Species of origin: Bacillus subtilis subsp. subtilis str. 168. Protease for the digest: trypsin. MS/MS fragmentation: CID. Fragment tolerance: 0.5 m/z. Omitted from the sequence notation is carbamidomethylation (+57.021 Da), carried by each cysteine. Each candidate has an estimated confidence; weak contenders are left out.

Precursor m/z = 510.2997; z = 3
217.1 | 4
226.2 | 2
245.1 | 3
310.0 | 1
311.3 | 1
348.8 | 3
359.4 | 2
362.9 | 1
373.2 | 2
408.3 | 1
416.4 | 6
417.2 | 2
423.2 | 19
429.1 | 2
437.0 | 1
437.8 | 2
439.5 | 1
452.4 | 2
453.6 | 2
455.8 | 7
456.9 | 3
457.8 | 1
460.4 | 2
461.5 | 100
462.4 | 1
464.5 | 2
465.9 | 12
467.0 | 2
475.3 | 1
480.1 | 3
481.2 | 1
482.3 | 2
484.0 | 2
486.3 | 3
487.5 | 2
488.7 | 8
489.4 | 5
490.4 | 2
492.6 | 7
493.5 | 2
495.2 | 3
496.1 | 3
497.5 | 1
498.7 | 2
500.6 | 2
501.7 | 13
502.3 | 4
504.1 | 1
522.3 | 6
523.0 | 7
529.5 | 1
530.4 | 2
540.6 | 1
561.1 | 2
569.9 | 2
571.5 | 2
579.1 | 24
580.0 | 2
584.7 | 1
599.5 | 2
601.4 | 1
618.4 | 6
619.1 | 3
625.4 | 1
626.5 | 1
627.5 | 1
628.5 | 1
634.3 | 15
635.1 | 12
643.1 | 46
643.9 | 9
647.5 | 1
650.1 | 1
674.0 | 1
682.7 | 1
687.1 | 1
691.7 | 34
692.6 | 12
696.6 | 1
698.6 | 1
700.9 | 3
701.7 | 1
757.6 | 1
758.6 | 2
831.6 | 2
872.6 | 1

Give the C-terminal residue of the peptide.
K = lysine.

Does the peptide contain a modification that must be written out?
Nope.

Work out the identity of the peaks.
* 618.4 = y5
* 416.4 = y7^2
* 465.9 = y8^2
* 522.3 = y9^2
* 579.1 = y10^2
* 643.1 = y11^2
* 691.7 = y12^2
* 461.5 = y12^3
* 373.2 = b3
* 486.3 = b4
* 599.5 = b5
* 423.2 = y11-H2O^3
* 217.1 = a2

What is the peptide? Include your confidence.
1. FPQLLVNVRVTDK, 0.99

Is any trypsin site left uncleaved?
1, namely after R9.

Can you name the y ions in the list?
y5, y7, y8, y9, y10, y11 and y12.

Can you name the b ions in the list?
b3, b4 and b5.